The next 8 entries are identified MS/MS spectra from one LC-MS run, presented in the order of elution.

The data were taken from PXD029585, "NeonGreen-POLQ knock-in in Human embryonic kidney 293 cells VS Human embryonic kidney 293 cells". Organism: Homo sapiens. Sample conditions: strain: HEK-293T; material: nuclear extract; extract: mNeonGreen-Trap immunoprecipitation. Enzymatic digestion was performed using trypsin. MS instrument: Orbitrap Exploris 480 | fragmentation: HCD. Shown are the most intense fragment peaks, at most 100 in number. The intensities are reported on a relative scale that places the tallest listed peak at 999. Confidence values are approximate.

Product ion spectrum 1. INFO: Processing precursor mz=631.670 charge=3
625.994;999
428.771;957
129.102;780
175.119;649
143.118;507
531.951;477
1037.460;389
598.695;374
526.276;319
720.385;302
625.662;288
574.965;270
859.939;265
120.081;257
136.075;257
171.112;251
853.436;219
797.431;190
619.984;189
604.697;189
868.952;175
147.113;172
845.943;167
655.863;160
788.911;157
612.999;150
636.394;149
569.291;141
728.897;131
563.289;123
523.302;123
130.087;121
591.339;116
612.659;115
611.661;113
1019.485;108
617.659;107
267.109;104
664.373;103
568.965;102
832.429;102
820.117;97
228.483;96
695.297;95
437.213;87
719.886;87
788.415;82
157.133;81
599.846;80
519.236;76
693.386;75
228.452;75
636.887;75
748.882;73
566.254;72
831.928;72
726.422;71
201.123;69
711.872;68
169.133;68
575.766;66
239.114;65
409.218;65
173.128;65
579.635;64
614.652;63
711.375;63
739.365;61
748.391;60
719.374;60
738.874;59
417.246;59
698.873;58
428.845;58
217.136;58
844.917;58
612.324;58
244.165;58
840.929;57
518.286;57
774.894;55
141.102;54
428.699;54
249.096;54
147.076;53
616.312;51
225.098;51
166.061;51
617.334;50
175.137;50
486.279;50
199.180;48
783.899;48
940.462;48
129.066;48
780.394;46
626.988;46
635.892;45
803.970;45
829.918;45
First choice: GLEHEEARDLLGRLER (99%)
Molecular formula: C79H133N27O27
Calculated monoisotopic mass: 1891.9864 Da
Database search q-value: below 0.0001
Neutral mass: 1891.988 Da
Order not shown by the fragments: A7-R8, L10-R13, L14-E15
Matched peaks: 143.118 (a2); 171.112 (b2); 175.119 (y1); 239.114 (internal EH-CO); 249.096 (internal EH-H2O); 267.109 (internal EH); 409.218 (a4); 417.246 (y3); 428.771 (y7++); 437.213 (b4); 486.279 (y8++); 519.236 (b9++); 531.951 (y13+++); 566.254 (b5); 574.965 (y14+++); 591.339 (y10-NH3++); 599.846 (y10++); 612.659 (y15+++); 612.999 (y15+++ isotope); 625.662 (precursor-H2O+++); 625.994 (precursor-NH3+++); 655.863 (y11-NH3++); 664.373 (y11++); 695.297 (b6); 719.886 (y12-H2O++); 720.385 (y12-NH3++); 726.422 (y6-NH3); 728.897 (y12++); 738.874 (b13++); 788.415 (y13-H2O++); 788.911 (y13-NH3++); 797.431 (y13++); 853.436 (y14-NH3++); 859.939 (b15++); 1037.460 (b9)

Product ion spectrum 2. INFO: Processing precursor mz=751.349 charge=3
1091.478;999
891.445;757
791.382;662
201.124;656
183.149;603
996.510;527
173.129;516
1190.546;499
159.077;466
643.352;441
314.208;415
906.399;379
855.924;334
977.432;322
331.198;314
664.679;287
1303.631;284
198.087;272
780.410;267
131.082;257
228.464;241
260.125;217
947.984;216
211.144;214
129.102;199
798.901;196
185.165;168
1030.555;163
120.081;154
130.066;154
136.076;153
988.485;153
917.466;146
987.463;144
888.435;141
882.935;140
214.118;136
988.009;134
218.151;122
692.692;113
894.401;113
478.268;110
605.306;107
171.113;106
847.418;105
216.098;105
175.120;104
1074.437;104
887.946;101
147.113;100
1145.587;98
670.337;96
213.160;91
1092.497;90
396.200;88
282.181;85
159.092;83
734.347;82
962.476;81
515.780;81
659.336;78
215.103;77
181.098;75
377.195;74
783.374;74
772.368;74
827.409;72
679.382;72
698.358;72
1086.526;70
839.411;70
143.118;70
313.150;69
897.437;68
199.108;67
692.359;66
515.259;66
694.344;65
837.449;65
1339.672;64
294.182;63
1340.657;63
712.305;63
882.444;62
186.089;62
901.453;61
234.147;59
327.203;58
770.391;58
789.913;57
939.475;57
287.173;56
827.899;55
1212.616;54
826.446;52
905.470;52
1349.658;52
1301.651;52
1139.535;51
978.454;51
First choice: GSAVATSHFEVGNTCPSEFPSK (90%)
Molecular formula: C97H146N26O34S
Calculated monoisotopic mass: 2251.0215 Da
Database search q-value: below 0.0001
Neutral mass: 2251.025 Da
Order not shown by the fragments: G1-A3, V4-E10, G12-T14, S17-E18
Matched peaks: 120.081 (imm. F); 129.102 (y1-H2O); 147.113 (y1); 198.087 (b3-H2O); 216.098 (b3); 234.147 (y2); 260.125 (internal ATS); 331.198 (y3); 396.200 (y7++); 478.268 (y4); 694.344 (y6); 791.382 (y7); 894.401 (y8); 977.432 (y9-H2O); 987.463 (b10); 1086.526 (b11); 1091.478 (y10-H2O)

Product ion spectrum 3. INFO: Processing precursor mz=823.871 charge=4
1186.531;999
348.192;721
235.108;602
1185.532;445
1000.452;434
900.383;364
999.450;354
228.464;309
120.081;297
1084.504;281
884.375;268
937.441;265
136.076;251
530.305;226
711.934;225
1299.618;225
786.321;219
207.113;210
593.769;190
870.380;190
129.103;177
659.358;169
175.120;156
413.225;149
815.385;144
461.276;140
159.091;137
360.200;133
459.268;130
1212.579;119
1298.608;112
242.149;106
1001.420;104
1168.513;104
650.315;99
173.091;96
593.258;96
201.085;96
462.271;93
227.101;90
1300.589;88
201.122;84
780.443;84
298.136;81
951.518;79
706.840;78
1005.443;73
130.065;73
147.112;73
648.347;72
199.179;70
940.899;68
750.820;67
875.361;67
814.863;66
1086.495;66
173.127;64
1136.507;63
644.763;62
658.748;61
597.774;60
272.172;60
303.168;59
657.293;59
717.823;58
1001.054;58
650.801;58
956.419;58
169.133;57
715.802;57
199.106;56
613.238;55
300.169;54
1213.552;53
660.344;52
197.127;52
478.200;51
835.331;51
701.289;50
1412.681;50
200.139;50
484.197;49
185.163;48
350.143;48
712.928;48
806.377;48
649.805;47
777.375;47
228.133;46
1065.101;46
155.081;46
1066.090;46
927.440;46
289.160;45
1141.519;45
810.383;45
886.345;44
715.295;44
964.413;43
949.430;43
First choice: AEPEAGEEQAGDDRDSGGPVLQFDYEAVANR (90%)
Molecular formula: C137H206N40O55
Calculated monoisotopic mass: 3291.4552 Da
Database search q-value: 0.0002
Neutral mass: 3291.455 Da
Order not shown by the fragments: A1-E2, E4-G18, P19-L21, D24-Y25
Matched peaks: 120.081 (imm. F); 136.076 (imm. Y); 173.091 (a2); 175.120 (y1); 201.085 (b2); 289.160 (y2); 298.136 (b3); 360.200 (y3); 459.268 (y4); 530.305 (y5); 597.774 (y10-H2O++); 659.358 (y6); 886.345 (b18++); 937.441 (y8); 1084.504 (y9); 1212.579 (y10)
Another precursor seems to contribute: SFLIWVNEEDHTR (2+), giving 235.108 (b2); 348.192 (b3); 413.225 (y3); 461.276 (b4); 657.293 (y5); 900.383 (y7); 999.450 (y8); 1185.532 (y9); 1298.608 (y10)

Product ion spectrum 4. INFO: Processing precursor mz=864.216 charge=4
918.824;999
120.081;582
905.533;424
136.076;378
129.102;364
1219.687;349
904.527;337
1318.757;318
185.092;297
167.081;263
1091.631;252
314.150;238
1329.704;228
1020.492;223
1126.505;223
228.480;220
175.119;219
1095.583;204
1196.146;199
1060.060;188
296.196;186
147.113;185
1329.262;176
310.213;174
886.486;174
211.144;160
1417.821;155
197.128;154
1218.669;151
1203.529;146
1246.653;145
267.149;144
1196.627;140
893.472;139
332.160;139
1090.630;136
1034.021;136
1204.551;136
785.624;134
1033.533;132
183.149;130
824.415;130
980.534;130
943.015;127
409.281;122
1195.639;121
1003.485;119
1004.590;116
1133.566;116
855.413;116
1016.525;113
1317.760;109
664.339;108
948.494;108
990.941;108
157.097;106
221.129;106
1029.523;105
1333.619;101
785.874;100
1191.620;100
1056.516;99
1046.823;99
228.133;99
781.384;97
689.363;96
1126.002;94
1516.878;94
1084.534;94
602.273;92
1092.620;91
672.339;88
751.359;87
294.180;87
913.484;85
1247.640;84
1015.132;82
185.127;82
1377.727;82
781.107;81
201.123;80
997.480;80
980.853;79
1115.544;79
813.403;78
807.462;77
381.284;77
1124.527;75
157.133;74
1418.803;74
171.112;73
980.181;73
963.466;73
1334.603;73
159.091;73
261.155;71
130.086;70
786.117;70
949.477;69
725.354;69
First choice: LAPSFPSPPAVSIASFVTVKRPGVTGENSNEVAK (90%)
Molecular formula: C155H249N41O48
Calculated monoisotopic mass: 3452.8304 Da
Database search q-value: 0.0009
Neutral mass: 3452.835 Da
Order not shown by the fragments: L1-A2, P3-F5, P6-S7, P9-V11, S12-I13, T18-A33
Matched peaks: 120.081 (imm. F); 129.102 (y1-H2O); 130.086 (y1-NH3); 147.113 (y1); 157.133 (a2); 185.127 (b2); 201.123 (y2-NH3); 314.150 (internal PSF-H2O); 332.160 (internal PSF); 886.486 (y26+++); 893.472 (y17++); 918.824 (y27+++); 943.015 (y18++); 980.181 (y29+++); 1016.525 (y19++); 1060.060 (y20++); 1095.583 (y21++); 1195.639 (y23++); 1196.146 (y23++ isotope); 1377.727 (y27++)
Another precursor seems to contribute: IPVVVQSVPVVYTAVR (2+), giving 175.119 (y1); 211.144 (b2); 310.213 (b3); 409.281 (b4); 904.527 (y8); 1090.630 (y10)

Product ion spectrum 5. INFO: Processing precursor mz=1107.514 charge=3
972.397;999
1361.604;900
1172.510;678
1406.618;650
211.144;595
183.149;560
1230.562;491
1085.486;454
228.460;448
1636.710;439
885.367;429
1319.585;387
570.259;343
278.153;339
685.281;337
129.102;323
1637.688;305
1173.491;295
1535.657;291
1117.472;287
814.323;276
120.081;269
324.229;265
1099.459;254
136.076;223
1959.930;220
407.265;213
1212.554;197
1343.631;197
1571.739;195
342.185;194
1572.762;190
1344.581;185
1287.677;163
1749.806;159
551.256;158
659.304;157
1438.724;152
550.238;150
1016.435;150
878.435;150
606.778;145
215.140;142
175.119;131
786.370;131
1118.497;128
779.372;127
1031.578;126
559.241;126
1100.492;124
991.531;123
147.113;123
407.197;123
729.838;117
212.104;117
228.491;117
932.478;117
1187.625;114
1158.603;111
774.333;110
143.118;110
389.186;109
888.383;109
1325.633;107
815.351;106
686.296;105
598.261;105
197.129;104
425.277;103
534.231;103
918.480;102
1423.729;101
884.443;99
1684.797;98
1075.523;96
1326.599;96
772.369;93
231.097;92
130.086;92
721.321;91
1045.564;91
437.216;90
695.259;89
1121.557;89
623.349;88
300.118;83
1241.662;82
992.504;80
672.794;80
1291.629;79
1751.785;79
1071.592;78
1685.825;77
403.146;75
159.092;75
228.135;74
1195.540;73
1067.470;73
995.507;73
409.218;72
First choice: SKDEAQDNGATIMPIITESFSLSAEDYEMK (99%)
Molecular formula: C141H222N34O54S2
Calculated monoisotopic mass: 3319.5112 Da
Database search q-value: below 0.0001
Neutral mass: 3319.520 Da
Order not shown by the fragments: S1-Q6, G9-A10
Matched peaks: 120.081 (imm. F); 129.102 (y1-H2O); 130.086 (y1-NH3); 136.076 (imm. Y); 147.113 (y1); 183.149 (internal PI-CO); 197.129 (internal TI-H2O); 211.144 (internal PI); 215.140 (internal TI); 231.097 (internal TE); 278.153 (y2); 324.229 (internal PII); 342.185 (internal IMP); 389.186 (y3-H2O); 403.146 (internal SAED); 407.197 (y3); 425.277 (internal PIIT); 550.238 (b11-H2O++); 559.241 (b11++); 570.259 (y4); 606.778 (b12-H2O++); 659.304 (b6); 672.794 (b13-NH3++); 685.281 (y5); 721.321 (b14-NH3++); 729.838 (b14++); 774.333 (b7); 786.370 (b15++); 814.323 (y6); 884.443 (b17-H2O++); 885.367 (y7); 888.383 (b8); 972.397 (y8); 1016.435 (b10); 1067.470 (y9-H2O); 1085.486 (y9); 1099.459 (b11-H2O); 1117.472 (b11); 1172.510 (y10); 1212.554 (b12-H2O); 1230.562 (b12); 1319.585 (y11); 1344.581 (b13-NH3); 1361.604 (b13); 1406.618 (y12); 1535.657 (y13); 1571.739 (b15); 1636.710 (y14); 1749.806 (y15); 1959.930 (y17)

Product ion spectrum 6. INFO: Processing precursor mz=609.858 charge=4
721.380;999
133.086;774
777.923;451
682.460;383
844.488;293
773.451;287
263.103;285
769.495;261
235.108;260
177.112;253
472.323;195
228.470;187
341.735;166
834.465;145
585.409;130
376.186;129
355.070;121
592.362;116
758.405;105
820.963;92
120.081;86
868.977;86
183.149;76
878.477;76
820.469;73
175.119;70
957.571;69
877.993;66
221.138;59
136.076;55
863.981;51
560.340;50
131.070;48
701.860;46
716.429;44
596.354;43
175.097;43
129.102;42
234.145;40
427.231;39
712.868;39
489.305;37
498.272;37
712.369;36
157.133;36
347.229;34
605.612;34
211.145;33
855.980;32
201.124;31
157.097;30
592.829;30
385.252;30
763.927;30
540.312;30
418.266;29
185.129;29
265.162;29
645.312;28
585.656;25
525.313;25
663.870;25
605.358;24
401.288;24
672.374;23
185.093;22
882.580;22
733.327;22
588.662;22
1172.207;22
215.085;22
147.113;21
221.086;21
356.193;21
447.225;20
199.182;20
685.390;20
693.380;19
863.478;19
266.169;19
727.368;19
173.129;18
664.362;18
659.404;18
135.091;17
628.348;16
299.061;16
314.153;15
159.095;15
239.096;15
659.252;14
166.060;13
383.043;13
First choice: RAPSIALGFRDAADLLSPLALLR (99%)
Molecular formula: C110H186N32O30
Calculated monoisotopic mass: 2435.4013 Da
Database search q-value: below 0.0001
Neutral mass: 2435.403 Da
Order not shown by the fragments: R1-I5, L7-D11
Matched peaks: 120.081 (imm. F); 157.097 (internal PS-CO); 157.133 (internal IA-CO); 173.129 (internal SI-CO); 175.119 (y1); 183.149 (internal PL-CO); 185.093 (internal PS); 185.129 (internal IA); 201.124 (internal SI); 211.145 (internal PL); 341.735 (y6++); 385.252 (y7++); 401.288 (y3); 472.323 (y4); 525.313 (b5); 585.409 (y5); 585.656 (b17+++); 592.829 (b11++); 596.354 (b6); 605.358 (precursor-H2O++++); 605.612 (precursor-H2O++++ isotope); 628.348 (b12++); 663.870 (b13++); 682.460 (y6); 712.369 (b14-H2O++); 712.868 (b14-NH3++); 721.380 (b14++); 769.495 (y7); 777.923 (b15++); 834.465 (b16++); 855.980 (y16-NH3++); 868.977 (b17-H2O++); 877.993 (b17++); 882.580 (y8)
Another precursor seems to contribute: DFLAGGVAAAISK (2+), giving 147.113 (y1); 234.145 (y2); 263.103 (b2); 347.229 (y3); 376.186 (b3); 418.266 (y4); 447.225 (b4); 489.305 (y5); 560.340 (y6); 716.429 (y8); 773.451 (y9); 844.488 (y10); 957.571 (y11)

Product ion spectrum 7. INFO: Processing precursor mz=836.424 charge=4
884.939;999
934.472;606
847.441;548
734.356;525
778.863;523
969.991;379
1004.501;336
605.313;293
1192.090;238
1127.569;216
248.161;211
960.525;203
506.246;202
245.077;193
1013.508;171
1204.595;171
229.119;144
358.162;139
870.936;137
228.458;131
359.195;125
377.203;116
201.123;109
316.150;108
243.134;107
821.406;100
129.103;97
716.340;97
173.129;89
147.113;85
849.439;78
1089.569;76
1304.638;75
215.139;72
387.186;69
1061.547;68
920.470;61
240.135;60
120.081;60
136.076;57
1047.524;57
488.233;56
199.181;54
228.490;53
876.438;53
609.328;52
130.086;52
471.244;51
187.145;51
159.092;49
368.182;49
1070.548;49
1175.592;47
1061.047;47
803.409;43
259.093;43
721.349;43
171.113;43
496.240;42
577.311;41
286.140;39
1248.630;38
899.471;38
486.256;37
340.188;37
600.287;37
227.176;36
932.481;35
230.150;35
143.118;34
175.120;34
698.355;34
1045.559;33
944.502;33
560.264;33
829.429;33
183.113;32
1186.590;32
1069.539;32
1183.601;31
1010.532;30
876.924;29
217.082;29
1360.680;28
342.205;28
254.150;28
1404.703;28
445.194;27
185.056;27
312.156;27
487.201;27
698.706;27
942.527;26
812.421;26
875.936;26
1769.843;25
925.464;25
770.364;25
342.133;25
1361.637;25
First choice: AVSRYPEMLQEHDLVVASLDELLEVEETK (99%)
Molecular formula: C146H236N36O51S
Calculated monoisotopic mass: 3341.6701 Da
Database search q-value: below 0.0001
Neutral mass: 3341.667 Da
Order not shown by the fragments: A1-V2, S3-Y5, P6-E7, M8-L9, L14-V15
Matched peaks: 129.103 (y1-H2O); 130.086 (y1-NH3); 136.076 (imm. Y); 143.118 (a2); 147.113 (y1); 171.113 (b2); 173.129 (internal SL-CO); 183.113 (internal SL-H2O); 199.181 (internal LL-CO); 201.123 (internal SL); 215.139 (internal EL-CO); 217.082 (internal DE-CO); 227.176 (internal LL); 229.119 (internal DL); 230.150 (a3); 240.135 (b3-H2O); 243.134 (internal EL); 245.077 (internal DE); 248.161 (y2); 259.093 (internal EE); 316.150 (internal SLD); 342.205 (internal LEV); 358.162 (internal LDE); 359.195 (y3-H2O); 377.203 (y3); 387.186 (internal ASLD); 445.194 (internal SLDE); 471.244 (internal LDEL); 487.201 (internal EVEE); 488.233 (y4-H2O); 506.246 (y4); 577.311 (b5); 605.313 (y5); 716.340 (y6-H2O); 721.349 (b12++); 734.356 (y6); 778.863 (b13++); 803.409 (b7); 829.429 (y7-H2O); 847.441 (y7); 875.936 (b15-H2O++); 876.438 (b15-H2O++ isotope); 884.939 (b15++); 925.464 (b16-H2O++); 934.472 (b16++); 960.525 (y8); 969.991 (b17++); 1004.501 (b18-H2O++); 1013.508 (b18++); 1047.524 (b9); 1061.047 (b19-H2O++); 1061.547 (b19-H2O++ isotope); 1089.569 (y9); 1127.569 (b20++); 1175.592 (b10); 1186.590 (y10-H2O); 1192.090 (b21++); 1204.595 (y10); 1248.630 (b22++); 1304.638 (b11); 1360.680 (b24-H2O++); 1404.703 (y12)

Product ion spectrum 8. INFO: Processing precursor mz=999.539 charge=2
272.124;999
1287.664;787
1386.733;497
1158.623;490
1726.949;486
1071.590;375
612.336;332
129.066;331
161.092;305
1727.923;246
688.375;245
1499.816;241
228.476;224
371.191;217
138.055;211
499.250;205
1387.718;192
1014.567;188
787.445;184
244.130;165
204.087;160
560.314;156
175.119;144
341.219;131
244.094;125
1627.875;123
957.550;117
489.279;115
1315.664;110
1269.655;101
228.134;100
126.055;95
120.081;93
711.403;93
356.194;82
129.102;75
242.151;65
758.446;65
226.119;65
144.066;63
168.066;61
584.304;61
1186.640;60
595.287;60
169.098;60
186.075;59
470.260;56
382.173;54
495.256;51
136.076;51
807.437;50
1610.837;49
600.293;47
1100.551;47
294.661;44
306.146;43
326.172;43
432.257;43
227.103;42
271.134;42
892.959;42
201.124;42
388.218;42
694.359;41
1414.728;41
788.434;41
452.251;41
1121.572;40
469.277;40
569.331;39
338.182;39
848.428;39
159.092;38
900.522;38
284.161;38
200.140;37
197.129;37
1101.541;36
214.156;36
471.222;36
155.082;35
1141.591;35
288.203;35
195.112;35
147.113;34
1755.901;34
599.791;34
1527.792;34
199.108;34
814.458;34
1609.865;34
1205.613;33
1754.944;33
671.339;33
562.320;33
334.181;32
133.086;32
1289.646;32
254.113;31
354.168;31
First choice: EQLVAAVEVTEQETKVPK (90%)
Molecular formula: C87H148N22O31
Calculated monoisotopic mass: 1997.0681 Da
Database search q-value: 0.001
Neutral mass: 1997.063 Da
Order not shown by the fragments: E1-L3, V9-V16
Matched peaks: 129.102 (y1-H2O); 147.113 (y1); 242.151 (internal VAA); 341.219 (internal QLV); 354.168 (b3-NH3); 371.191 (b3); 452.251 (b4-H2O); 470.260 (b4); 612.336 (b6); 711.403 (b7); 814.458 (y15++); 1141.591 (y10-NH3); 1158.623 (y10); 1269.655 (y11-H2O); 1287.664 (y11); 1386.733 (y12); 1609.865 (y15-H2O); 1610.837 (y15-NH3); 1627.875 (y15); 1754.944 (b16)